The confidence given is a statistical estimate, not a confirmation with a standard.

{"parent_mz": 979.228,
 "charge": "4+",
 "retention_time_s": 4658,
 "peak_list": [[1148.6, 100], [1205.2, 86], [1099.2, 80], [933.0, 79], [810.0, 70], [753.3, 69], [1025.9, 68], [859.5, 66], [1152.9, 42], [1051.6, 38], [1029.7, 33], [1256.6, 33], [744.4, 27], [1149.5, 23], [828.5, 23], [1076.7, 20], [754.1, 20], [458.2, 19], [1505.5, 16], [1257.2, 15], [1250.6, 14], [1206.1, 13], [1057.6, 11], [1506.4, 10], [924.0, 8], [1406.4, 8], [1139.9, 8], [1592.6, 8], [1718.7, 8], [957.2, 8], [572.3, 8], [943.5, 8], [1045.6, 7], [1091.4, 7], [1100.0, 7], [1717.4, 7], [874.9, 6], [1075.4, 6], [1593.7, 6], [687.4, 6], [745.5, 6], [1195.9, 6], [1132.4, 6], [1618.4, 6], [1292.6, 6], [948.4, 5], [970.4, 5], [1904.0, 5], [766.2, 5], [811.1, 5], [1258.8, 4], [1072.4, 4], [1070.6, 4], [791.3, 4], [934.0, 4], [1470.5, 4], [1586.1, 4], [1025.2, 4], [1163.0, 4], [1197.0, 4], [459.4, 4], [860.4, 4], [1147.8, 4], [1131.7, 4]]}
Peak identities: 458.2 -> y4+ | 572.3 -> y5+ +N | 744.4 -> y7+ +GD | 1045.6 -> y10+ +ETA | 948.4 -> y18++ | 1025.9 -> y20++ +PG | 1099.2 -> y21++ +M(ox) | 1148.6 -> y22++ +V | 1205.2 -> y23++ +I | 828.5 -> b8+ | 943.5 -> b9+ +D | 1072.4 -> b10+ +E | 1292.6 -> b12+ +GY | 1505.5 -> b14+ +NV | 753.3 -> b14++ | 810.0 -> b15++ +I | 859.5 -> b16++ +V | 933.0 -> b17++ +M(ox) | 459.4 -> y4+ M+1 | 745.5 -> y7+ M+1 | 1506.4 -> b14+ M+1
Ranked matches:
  VSSIEQAIDEGYNVIVM(ox)PGYAFAEAVVETAGDNPDVK 90%
Chemical formula: C172H265N41O61S | Monoisotopic mass: 3912.8615 Da | Share of listed intensity explained: 63% | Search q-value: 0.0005 | Precursor neutral mass: 3912.883 Da

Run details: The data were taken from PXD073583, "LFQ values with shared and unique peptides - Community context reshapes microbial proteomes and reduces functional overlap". Recorded for this sample: medium: YCFA medium. Digestion protease: trypsin. Fragmentation technique: CID. Fragment m/z values are accurate only to about 0.5.